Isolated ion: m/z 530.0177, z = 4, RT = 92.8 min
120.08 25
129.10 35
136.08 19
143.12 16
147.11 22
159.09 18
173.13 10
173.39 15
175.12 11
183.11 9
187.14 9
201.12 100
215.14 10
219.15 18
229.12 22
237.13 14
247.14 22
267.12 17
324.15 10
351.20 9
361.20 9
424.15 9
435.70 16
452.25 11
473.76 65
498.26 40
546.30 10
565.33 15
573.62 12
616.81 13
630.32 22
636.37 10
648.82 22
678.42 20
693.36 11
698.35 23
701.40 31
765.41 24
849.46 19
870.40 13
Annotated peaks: 175.12 is y1 +R, 361.20 is y2 +W, 870.40 is y6, 435.70 is y6++, 648.82 is y10++, 698.35 is y11++ +V, 573.62 is y13+++ +WH, 630.32 is y15+++ +GI, 229.12 is b2 +DL, 616.81 is y10-CH4SO++, 201.12 is a2, 159.09 is imm(W)
What it could be: {"DLGIWHVPNKSPM[Oxidation]QHWR": "99%"}
Mods: oxidation on M13
Precursor error: -0.4 ppm
Intensity explained: 35%
Order not shown by the fragments: D1-L2, G3-I4, W5-H6, P8-S11, P12-H15

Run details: Sample details: organism: human gut microbiota; material: fecal microbes (stool). Protease used: trypsin. The fragmentation method was HCD, and the measurements were made on Orbitrap Fusion.